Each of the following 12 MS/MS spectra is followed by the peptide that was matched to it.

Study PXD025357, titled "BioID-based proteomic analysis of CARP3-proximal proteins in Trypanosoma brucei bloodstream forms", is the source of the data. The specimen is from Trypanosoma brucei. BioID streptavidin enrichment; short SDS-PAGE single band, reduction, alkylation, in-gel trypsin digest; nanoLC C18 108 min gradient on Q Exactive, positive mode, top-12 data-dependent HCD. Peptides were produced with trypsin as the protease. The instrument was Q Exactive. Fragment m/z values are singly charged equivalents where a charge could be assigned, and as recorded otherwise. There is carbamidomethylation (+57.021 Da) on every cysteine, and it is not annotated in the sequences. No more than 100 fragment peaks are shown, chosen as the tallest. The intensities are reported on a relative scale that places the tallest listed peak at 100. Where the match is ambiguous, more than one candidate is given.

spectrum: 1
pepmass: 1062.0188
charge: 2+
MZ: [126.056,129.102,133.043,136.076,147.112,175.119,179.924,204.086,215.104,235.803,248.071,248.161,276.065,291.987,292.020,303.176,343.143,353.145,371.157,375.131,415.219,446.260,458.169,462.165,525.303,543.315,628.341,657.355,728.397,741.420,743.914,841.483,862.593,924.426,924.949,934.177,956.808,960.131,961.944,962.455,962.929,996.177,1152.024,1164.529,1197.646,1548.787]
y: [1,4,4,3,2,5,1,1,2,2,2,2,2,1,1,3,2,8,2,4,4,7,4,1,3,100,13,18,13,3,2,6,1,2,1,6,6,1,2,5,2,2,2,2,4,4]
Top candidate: VDCSLSTYNELLANPPTTK
Probability: 99%
Runners-up: none close
Assignments:
129.102  y1-H2O
133.043  immonium C(cam)
136.076  immonium Y
147.112  y1
215.104  b2
248.071  int CS
248.161  y2
276.065  int DC
375.131  b3
446.260  y4
462.165  b4
525.303  y5-H2O
543.315  y5
657.355  y6
728.397  y7
841.483  y8
1197.646  y11
1548.787  y14

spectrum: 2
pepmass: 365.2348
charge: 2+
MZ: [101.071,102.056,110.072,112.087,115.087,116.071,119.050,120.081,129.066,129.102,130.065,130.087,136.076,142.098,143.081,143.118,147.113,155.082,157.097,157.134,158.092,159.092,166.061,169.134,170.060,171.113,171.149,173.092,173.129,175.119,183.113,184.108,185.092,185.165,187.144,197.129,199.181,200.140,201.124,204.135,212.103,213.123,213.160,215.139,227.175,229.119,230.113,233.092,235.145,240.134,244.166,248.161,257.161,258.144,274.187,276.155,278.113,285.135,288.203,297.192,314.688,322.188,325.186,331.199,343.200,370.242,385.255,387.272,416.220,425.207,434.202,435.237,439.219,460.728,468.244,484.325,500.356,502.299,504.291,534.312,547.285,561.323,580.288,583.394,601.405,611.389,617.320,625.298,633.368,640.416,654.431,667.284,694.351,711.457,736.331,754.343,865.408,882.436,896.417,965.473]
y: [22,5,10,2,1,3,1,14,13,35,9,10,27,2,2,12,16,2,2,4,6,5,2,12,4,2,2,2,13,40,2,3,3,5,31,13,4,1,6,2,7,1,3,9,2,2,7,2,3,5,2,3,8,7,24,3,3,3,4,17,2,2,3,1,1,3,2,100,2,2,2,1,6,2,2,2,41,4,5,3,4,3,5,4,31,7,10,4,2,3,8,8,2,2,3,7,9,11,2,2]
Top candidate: GATIIVR
Probability: 99%
Runners-up: none close
Assignments:
101.071  a2
112.087  immonium R-NH3
129.066  b2
155.082  int AT-H2O
158.092  y1-NH3
173.092  int AT
175.119  y1
185.165  int IV-CO
187.144  int TI-CO
197.129  int TI-H2O
199.181  int II-CO
212.103  b3-H2O
213.160  int IV
215.139  int TI
227.175  int II
230.113  b3
257.161  y2-NH3
274.187  y2
325.186  b4-H2O
343.200  b4
370.242  y3-NH3
387.272  y3
500.356  y4
583.394  y5-H2O
601.405  y5
654.431  y6-H2O

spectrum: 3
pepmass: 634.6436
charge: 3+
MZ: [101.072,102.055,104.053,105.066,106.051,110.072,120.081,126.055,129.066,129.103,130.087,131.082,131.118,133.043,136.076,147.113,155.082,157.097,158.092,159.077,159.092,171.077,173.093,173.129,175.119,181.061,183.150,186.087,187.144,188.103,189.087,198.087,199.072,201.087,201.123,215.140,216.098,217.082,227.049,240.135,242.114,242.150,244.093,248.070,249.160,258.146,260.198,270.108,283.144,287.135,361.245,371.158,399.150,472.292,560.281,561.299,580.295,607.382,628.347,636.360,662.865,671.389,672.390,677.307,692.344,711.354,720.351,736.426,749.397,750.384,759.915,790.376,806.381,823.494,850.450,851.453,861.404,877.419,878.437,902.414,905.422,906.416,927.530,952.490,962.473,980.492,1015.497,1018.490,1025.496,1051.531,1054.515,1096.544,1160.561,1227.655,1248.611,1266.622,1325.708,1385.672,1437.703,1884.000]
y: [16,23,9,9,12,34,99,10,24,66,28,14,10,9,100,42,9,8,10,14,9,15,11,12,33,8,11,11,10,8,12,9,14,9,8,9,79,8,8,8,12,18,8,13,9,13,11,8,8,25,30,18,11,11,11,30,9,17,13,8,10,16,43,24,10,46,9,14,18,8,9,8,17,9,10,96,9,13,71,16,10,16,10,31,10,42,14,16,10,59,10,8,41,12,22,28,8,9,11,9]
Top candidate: RITTYNEFANMGTQQK
Probability: 99%
Runners-up: none close
Assignments:
101.072  immonium Q
102.055  immonium E
104.053  immonium M
120.081  immonium F
129.103  y1-H2O
130.087  y1-NH3
136.076  immonium Y
147.113  y1
258.146  y2-NH3
287.135  int GTQ
472.292  b4
561.299  y5
692.344  y6
749.397  b6
806.381  y7
861.404  b7-NH3
877.419  y8
878.437  b7
1025.496  b8
1096.544  b9

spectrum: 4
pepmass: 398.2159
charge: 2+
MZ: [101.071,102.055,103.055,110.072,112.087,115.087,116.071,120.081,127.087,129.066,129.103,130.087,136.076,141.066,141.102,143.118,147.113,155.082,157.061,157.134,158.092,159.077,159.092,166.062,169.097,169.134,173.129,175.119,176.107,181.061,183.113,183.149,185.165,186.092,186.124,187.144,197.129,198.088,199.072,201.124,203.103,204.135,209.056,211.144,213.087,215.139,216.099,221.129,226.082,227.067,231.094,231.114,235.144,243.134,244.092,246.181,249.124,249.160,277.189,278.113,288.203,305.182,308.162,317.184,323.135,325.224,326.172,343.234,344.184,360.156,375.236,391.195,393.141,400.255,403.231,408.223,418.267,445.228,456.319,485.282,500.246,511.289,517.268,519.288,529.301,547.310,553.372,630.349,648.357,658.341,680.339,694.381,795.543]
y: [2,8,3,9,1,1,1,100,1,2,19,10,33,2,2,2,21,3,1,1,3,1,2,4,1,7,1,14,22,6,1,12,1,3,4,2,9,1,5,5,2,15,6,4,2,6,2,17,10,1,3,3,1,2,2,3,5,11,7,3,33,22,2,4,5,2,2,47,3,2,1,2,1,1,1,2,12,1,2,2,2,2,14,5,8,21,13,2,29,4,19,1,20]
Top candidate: FTELTGK
Probability: 99%
Runners-up: none close
Assignments:
102.055  immonium E
120.081  immonium F
129.103  y1-H2O
130.087  y1-NH3
147.113  y1
186.124  y2-H2O
201.124  y4-NH3²⁺
204.135  y2
221.129  a2
231.114  b2-H2O
249.124  b2
305.182  y3
326.172  int TEL-H2O
344.184  int TEL
360.156  b3-H2O
400.255  y4-H2O
418.267  y4
445.228  int TELT
529.301  y5-H2O
547.310  y5
630.349  y6-H2O
648.357  y6

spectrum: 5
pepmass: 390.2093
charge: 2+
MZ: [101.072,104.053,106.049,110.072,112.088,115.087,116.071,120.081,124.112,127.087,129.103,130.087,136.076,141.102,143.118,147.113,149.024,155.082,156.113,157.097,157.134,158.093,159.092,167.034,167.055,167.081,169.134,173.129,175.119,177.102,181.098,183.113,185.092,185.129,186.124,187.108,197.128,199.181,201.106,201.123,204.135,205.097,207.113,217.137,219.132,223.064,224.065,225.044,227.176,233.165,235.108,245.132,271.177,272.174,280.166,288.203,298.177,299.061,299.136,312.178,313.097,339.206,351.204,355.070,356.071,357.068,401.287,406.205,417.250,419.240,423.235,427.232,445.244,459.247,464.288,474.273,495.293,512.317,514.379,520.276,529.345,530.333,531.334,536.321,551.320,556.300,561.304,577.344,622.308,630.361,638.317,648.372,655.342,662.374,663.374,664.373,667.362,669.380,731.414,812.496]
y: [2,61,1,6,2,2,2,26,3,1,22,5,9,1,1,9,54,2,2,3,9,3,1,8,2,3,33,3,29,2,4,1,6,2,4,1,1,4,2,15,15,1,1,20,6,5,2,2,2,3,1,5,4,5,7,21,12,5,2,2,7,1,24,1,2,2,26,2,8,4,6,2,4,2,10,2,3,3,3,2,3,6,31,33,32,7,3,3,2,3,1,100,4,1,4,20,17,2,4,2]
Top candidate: MPSLFGK
Probability: 99%
Runners-up: none close
Assignments:
104.053  immonium M
120.081  immonium F
129.103  y1-H2O
130.087  y1-NH3
147.113  y1
186.124  y2-H2O
187.108  y2-NH3
201.106  a2
204.135  y2
280.166  int PSL-H2O
298.177  int PSL
351.204  y3
445.244  int PSLF
464.288  y4
551.320  y5
630.361  y6-H2O
648.372  y6

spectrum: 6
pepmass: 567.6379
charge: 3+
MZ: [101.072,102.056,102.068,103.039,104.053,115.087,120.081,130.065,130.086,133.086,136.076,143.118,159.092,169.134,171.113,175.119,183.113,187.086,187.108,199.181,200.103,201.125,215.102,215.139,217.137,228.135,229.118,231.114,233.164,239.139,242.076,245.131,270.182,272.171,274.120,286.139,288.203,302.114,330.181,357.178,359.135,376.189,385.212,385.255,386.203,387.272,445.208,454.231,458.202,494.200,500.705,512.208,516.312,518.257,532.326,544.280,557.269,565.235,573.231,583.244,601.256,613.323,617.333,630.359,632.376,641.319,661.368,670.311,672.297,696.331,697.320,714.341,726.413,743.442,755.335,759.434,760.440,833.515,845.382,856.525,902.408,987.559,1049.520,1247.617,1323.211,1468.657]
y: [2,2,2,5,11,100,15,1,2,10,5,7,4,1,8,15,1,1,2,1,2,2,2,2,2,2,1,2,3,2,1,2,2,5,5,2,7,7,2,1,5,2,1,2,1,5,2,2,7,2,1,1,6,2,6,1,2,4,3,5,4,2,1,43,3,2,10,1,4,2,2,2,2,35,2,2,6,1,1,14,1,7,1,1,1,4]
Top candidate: EAQNSAIMLLNEVLR
Probability: 99%
Runners-up: none close
Assignments:
101.072  immonium Q
102.056  a1
104.053  immonium M
175.119  y1
288.203  y2
357.178  int LNE
386.203  int NSAI
387.272  y3
512.208  b5-H2O
516.312  y4
583.244  b6-H2O
601.256  b6
630.359  y5
696.331  b7-H2O
697.320  b7-NH3
714.341  b7
726.413  y6-NH3
743.442  y6
845.382  b8
856.525  y7
987.559  y8

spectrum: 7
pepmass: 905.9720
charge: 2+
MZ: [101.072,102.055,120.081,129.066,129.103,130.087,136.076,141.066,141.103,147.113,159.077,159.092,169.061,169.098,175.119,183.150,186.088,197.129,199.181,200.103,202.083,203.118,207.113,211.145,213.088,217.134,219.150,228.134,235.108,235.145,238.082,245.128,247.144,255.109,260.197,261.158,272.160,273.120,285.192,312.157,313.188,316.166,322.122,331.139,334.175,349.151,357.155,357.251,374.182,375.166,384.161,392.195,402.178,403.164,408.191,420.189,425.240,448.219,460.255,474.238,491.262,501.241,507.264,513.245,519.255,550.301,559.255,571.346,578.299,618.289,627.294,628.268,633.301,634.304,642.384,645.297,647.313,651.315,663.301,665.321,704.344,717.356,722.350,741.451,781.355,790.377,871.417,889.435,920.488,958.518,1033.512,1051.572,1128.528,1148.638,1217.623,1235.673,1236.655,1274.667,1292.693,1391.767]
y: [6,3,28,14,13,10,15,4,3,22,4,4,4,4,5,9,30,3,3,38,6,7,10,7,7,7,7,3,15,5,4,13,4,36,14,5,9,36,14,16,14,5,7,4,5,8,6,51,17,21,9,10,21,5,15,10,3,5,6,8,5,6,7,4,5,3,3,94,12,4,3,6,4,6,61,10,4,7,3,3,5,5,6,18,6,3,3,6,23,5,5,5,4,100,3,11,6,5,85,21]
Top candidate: ANSFVGSPFYVAPDVLK
Probability: 99%
Runners-up: none close
Assignments:
120.081  immonium F
129.103  y1-H2O
130.087  y1-NH3
136.076  immonium Y
141.103  int AP-CO
147.113  y1
169.061  b2-NH3
169.098  int AP
186.088  b2
202.083  int NS
207.113  int SF-CO
213.088  int PD
219.150  int FV-CO
235.108  int SF
245.128  a3
247.144  int FV
255.109  b3-H2O
260.197  y2
273.120  b3
312.157  int PDV
316.166  int SFV-H2O
331.139  int NSF-H2O
334.175  int SFV
349.151  int NSF
392.195  a4
402.178  b4-H2O
403.164  b4-NH3
408.191  int PFY
420.189  b4
425.240  int PDVL
448.219  int NSFV
491.262  a5
507.264  int PFYV
519.255  b5
559.255  b6-NH3
571.346  y5
578.299  int PFYVA
642.384  y6
645.297  b7-H2O
741.451  y7
1148.638  y10
1235.673  y11
1292.693  y12
1391.767  y13

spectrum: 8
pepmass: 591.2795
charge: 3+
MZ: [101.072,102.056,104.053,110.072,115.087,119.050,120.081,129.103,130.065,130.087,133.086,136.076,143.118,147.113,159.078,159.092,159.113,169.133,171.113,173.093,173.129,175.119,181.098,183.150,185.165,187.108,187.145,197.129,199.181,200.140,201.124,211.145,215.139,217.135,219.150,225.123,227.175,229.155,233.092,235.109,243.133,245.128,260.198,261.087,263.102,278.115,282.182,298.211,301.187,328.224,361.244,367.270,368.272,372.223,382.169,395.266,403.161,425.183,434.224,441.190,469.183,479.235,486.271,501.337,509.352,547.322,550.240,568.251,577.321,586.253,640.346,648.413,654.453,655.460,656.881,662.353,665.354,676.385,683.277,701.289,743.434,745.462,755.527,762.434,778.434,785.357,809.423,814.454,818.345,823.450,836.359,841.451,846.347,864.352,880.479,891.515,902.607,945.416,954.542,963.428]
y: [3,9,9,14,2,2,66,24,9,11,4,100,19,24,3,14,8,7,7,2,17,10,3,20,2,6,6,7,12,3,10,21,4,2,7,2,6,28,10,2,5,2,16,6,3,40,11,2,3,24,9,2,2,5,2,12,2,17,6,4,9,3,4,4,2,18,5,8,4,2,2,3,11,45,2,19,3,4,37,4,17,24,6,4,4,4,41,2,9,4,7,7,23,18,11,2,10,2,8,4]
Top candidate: EGYHVDYVFDWTLK
Probability: 99%
Runners-up: none close
Assignments:
102.056  a1
110.072  immonium H
120.081  immonium F
129.103  y1-H2O
130.087  y1-NH3
136.076  immonium Y
147.113  y1
159.078  a2
159.092  immonium W
187.145  int TL-CO
197.129  int TL-H2O
215.139  int TL
235.109  int FD-CO
260.198  y2
263.102  int FD
361.244  y3
403.161  int DWT
469.183  b4-H2O
547.322  y4
568.251  b5-H2O
662.353  y5
683.277  b6-H2O
701.289  b6
809.423  y6
836.359  a7
846.347  b7-H2O
864.352  b7
945.416  b8-H2O
963.428  b8

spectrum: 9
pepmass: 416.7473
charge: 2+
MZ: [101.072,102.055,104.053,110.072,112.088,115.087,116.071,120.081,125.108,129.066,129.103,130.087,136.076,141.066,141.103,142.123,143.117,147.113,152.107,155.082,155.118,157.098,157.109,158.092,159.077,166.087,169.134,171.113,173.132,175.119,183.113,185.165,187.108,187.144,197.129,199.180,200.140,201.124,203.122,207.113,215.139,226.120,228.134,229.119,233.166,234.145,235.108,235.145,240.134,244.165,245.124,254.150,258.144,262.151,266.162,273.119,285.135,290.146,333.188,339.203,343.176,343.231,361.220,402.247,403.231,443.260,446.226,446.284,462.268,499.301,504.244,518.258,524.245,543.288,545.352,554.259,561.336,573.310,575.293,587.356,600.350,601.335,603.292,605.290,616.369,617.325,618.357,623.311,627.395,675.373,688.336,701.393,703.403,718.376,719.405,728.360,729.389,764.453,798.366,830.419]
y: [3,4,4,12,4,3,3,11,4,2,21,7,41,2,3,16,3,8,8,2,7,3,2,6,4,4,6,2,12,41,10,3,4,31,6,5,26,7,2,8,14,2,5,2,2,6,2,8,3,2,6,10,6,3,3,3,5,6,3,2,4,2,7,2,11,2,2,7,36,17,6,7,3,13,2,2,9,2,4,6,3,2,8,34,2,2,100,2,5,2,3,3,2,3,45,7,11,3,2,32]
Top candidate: LTGVTVSR
Probability: 99%
Runners-up: none close
Assignments:
112.088  immonium R-NH3
157.109  y1-H2O
158.092  y1-NH3
175.119  y1
187.144  a2
197.129  b2-H2O
215.139  b2
240.134  int TGV-H2O
244.165  a3
245.124  y2-NH3
254.150  b3-H2O
258.144  int TGV
262.151  y2
361.220  y3
462.268  y4
561.336  y5
600.350  y6-H2O
601.335  y6-NH3
618.357  y6
701.393  y7-H2O
719.405  y7

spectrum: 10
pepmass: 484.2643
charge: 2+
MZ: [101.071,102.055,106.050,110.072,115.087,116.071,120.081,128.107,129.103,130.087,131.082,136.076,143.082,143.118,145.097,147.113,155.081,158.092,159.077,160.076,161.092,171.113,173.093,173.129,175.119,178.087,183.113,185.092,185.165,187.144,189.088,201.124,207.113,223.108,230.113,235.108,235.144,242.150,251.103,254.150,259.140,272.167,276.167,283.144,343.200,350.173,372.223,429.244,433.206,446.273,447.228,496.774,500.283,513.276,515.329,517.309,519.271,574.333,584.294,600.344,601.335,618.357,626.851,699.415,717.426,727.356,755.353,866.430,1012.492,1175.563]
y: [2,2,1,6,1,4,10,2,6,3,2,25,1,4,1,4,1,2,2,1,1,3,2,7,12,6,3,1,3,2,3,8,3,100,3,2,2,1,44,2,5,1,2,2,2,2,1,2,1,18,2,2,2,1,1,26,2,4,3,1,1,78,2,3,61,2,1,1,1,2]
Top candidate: SYVTAGLTR
Probability: 99%
Runners-up: none close
Assignments:
136.076  immonium Y
143.118  int GL-CO
145.097  int TA-CO
155.081  int TA-H2O
158.092  y1-NH3
171.113  int GL
173.093  int TA
173.129  int VT-CO
175.119  y1
183.113  int VT-H2O
201.124  int VT
223.108  a2
230.113  int TAG
242.150  int AGL
251.103  b2
259.140  y2-NH3
276.167  y2
343.200  int TAGL
350.173  b3
372.223  y3-NH3
429.244  y4-NH3
433.206  b4-H2O
446.273  y4
500.283  y5-NH3
517.309  y5
600.344  y6-H2O
601.335  y6-NH3
618.357  y6
699.415  y7-H2O
717.426  y7

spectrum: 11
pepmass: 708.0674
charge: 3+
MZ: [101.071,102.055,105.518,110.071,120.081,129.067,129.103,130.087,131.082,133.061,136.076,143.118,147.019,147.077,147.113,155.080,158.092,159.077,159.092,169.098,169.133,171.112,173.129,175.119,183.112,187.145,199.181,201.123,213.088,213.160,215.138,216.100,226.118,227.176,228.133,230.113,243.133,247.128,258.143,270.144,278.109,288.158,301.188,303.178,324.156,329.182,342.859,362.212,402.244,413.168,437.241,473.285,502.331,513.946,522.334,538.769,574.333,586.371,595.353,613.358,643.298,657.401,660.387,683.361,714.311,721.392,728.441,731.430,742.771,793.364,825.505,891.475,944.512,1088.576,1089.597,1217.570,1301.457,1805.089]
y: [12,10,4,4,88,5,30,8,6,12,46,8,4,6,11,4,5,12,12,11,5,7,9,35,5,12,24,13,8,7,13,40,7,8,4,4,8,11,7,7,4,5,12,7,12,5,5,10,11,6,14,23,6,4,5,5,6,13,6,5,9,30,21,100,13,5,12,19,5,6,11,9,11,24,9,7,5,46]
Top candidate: LGLVTELVPAGGASEAALAVAGR
Probability: 99%
Runners-up: none close
Assignments:
102.055  immonium E
143.118  a2
158.092  y1-NH3
171.112  b2
175.119  y1
303.178  y3
402.244  y4
473.285  y5
586.371  y6
595.353  b6-H2O
613.358  b6
657.401  y7
728.441  y8
825.505  b8
944.512  y10

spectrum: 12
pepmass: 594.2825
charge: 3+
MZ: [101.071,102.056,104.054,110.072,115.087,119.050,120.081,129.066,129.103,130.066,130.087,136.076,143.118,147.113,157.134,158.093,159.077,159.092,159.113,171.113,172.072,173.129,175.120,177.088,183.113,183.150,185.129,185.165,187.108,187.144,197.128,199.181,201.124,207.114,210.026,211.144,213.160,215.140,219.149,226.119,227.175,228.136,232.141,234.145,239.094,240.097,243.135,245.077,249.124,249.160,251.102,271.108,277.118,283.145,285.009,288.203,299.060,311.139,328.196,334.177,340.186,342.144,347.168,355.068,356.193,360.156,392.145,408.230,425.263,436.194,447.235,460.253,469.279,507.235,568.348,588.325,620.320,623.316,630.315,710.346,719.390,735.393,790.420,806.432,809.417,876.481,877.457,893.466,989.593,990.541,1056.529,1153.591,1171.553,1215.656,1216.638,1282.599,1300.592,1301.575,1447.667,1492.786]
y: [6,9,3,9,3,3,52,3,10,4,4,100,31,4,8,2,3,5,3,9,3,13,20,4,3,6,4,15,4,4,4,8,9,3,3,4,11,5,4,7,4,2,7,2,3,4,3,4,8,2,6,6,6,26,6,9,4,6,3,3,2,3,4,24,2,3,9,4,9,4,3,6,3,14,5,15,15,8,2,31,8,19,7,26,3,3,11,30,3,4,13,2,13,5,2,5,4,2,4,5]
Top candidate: GLYFEDYSAFYHLR
Probability: 99%
Runners-up: none close
Assignments:
102.056  immonium E
110.072  immonium H
120.081  immonium F
136.076  immonium Y
143.118  a2
158.093  y1-NH3
159.077  int SA
171.113  b2
175.120  y1
245.077  int ED
249.124  int FE-CO
251.102  int YS
277.118  int FE
283.145  int YF-CO
288.203  y2
311.139  int YF
334.177  b3
392.145  int FED
425.263  y3
447.235  y7²⁺
588.325  y4
735.393  y5
806.432  y6
893.466  y7
1056.529  y8
1171.553  y9
1282.599  y10-H2O
1300.592  y10
1447.667  y11